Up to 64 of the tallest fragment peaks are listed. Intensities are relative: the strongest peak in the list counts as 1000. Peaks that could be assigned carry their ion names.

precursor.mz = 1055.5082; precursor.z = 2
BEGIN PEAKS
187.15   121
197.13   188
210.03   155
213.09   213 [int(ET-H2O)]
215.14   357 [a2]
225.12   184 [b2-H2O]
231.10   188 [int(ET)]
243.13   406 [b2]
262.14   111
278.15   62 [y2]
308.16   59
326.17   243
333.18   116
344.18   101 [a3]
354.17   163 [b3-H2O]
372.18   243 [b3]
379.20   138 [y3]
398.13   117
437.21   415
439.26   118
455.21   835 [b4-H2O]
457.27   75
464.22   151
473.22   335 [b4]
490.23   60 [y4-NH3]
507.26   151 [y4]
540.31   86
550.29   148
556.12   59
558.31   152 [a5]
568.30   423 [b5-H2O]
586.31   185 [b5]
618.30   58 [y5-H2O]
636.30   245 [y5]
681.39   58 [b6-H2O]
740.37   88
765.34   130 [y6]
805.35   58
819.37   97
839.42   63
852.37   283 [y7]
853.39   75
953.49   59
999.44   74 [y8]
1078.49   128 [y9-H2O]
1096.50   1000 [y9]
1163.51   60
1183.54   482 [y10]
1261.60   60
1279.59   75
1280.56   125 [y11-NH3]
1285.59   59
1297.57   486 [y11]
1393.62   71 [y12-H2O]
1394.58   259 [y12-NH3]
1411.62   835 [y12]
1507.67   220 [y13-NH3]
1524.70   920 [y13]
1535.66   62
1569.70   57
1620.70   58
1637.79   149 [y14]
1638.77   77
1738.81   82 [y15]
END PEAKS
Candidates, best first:
1. ELETILNNSPFSEEQTMK	secure, 99%
Modified residues: none
Elemental formula: C90H144N22O34S
Theoretical neutral mass: 2108.9936 Da
Error: +3.9 ppm
Bond coverage: 15 of 17
Precursor neutral mass: 2109.002 Da

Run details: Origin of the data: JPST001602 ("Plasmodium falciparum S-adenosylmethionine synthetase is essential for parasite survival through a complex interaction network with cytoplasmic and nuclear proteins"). Recorded for this sample: organism: Plasmodium falciparum; strain: NF54; extract: streptavidin pull-down of biotinylated proteins; method: nanoLC-MS/MS Orbitrap Exploris 480 DDA positive mode. Digestion enzyme: trypsin. The peptide ions were fragmented by HCD.